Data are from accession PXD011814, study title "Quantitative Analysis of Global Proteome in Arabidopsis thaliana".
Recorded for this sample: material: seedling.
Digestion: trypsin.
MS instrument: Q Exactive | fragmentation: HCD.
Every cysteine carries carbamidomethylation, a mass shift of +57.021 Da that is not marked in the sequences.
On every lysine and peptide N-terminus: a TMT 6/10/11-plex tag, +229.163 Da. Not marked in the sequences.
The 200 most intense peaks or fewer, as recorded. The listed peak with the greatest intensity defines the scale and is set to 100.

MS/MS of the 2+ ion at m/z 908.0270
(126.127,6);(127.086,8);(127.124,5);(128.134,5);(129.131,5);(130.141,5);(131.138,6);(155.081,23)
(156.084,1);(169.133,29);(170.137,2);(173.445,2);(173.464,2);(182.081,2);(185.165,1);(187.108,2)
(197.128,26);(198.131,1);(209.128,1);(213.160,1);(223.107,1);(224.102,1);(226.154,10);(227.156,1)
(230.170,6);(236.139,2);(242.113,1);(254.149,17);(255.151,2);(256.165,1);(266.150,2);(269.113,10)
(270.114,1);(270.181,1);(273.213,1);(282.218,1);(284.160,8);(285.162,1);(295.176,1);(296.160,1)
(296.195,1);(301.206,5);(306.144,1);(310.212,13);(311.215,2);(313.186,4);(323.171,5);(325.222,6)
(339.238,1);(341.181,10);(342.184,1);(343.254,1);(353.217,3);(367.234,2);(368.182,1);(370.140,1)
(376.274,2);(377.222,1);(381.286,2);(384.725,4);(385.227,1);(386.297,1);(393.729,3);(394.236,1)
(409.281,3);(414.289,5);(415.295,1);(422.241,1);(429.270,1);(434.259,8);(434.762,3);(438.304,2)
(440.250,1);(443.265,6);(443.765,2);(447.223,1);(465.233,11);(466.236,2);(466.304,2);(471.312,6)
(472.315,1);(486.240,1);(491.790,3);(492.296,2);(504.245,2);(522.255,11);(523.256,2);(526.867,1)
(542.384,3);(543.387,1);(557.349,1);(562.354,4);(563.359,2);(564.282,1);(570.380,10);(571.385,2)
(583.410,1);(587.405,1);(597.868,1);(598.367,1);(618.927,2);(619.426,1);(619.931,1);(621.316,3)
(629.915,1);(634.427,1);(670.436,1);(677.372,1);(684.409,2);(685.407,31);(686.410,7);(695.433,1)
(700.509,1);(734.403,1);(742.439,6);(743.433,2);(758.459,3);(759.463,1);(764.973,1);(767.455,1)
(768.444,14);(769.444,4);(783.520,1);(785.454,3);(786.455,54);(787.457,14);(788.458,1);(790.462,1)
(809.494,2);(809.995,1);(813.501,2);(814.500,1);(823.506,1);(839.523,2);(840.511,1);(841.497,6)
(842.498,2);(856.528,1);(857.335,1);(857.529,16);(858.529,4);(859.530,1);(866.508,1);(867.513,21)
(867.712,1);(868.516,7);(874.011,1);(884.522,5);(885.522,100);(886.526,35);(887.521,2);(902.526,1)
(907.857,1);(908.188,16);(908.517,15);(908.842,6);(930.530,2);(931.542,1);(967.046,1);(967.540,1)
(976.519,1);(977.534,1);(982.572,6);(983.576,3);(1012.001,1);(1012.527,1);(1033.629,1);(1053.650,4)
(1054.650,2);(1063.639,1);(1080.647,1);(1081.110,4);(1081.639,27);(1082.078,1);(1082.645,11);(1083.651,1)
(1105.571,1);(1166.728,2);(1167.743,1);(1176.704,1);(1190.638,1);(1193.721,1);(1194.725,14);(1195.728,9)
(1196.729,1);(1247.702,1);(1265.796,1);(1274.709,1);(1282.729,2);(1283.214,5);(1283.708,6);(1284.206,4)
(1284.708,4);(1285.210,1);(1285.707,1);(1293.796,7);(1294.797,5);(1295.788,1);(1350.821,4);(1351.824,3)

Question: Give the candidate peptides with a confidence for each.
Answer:
* ALGVDTVPVLVGPVSY, 99%

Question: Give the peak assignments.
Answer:
ion	m/z
y1	182.081
y2	269.113
y3	368.182
y4	465.233
y5	522.255
y7	734.403
y9	930.530
b1	301.206
b2	414.289
b3	471.312
b4	570.380
b5	685.407
b6	786.455
b7	885.522
b8	982.572
b9	1081.639
b10	1194.725
b11	1293.796
b12	1350.821
y4-18	447.223
y5-18	504.245
b6-18	768.444
b7-18	867.513
b9-18	1063.639
a1	273.213
a2	386.297
a4	542.384
a6	758.459
a7	857.529
a9	1053.650
a10	1166.728
a11	1265.796
internal GP-28	127.086
internal GP	155.081
internal VP-28	169.133
internal VL-28	185.165
internal VS	187.108
internal VP	197.128
internal VL	213.160
internal VGP	254.149
internal PVS-18	266.150
internal LGV	270.181
internal PVS	284.160
internal VPV	296.195
internal PVL	310.212
internal GPVS	341.181
internal VGPV	353.217
internal LVGP	367.234
internal VPVL	409.281
internal PVLVG	466.304
whole tag	230.170
tag reporter	126.127
tag reporter	127.124
tag reporter	128.134
tag reporter	129.131
tag reporter	130.141
tag reporter	131.138
internal GP isotope	156.084
internal VP-28 isotope	170.137
internal VP isotope	198.131
internal VGP isotope	255.151
y2 isotope	270.114
internal PVS isotope	285.162
internal PVL isotope	311.215
internal GPVS isotope	342.184
b2 isotope	415.295
y4 isotope	466.236
b3 isotope	472.315
y5 isotope	523.256
a4 isotope	543.387
b4 isotope	571.385
b5 isotope	686.410
a6 isotope	759.463
b6-18 isotope	769.444
b6 isotope	787.457
b6 2nd isotope	788.458
a7 isotope	858.529
a7 2nd isotope	859.530
b7-18 isotope	868.516
b7 isotope	886.526
b7 2nd isotope	887.521
b8 isotope	983.576
a9 isotope	1054.650
b9 isotope	1082.645
b9 2nd isotope	1083.651
b10 isotope	1195.728
b10 2nd isotope	1196.729
b11 isotope	1294.797
b12 isotope	1351.824

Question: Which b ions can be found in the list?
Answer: b1, b2, b3, b4, b5, b6, b7, b8, b9, b10, b11 and b12.

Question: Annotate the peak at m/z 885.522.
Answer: At m/z 885.522 the ion is b7, which denotes the first 7 residues (ALGVDTV), charge 1+.